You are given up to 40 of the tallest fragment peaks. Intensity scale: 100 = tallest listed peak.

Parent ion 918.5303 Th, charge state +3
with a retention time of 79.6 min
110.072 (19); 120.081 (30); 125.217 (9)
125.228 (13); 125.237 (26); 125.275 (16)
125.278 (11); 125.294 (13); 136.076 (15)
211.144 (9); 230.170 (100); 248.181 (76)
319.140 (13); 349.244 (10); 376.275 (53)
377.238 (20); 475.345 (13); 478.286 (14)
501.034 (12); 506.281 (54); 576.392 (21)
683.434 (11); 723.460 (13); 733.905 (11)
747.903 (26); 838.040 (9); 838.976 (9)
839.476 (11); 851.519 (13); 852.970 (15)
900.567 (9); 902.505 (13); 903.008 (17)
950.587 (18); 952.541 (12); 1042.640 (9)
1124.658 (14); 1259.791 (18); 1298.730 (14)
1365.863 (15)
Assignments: 376.275 = y1, 475.345 = y2, 576.392 = y3, 723.460 = y4, 851.519 = y5, 950.587 = y6, 1259.791 = y9, 1124.658 = y16^2+, 377.238 = b1, 506.281 = b2, 747.903 = b9^2+, 852.970 = b11^2+, 902.505 = b12^2+, 349.244 = a1, 478.286 = a2, 211.144 = PL internal, 120.081 = immonium F, 230.170 = cleaved tag, 903.008 = b12^2+ 13C
Peptide call: (tmt)-FEPFSNEGK(tmt)PLVVQFTVK(tmt)
ID confidence: 0.99
PTMs: a TMT 6/10/11-plex tag on the N-terminus, a TMT 6/10/11-plex tag on K9 and a TMT 6/10/11-plex tag on K18
Formula: C122[13C]12H208N25[15N]3O33
Calculated monoisotopic mass: 2752.5772 Da
Precursor error: -3.0 ppm
Intensity explained: 58%
Cleavages seen: 10 of 17
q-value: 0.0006
Protein match: Calreticulin (A0A8C5F686)
Species: Gadus morhua
Neutral mass: 2752.569 Da
Order not shown by the fragments: P3-K9, P10-L11

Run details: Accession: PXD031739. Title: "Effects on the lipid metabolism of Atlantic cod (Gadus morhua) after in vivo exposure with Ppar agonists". Species of origin: Gadus morhua. Conditions of this sample: material: liver. Peptides were generated by digestion with trypsin. Instrument = Q Exactive; fragmentation = HCD.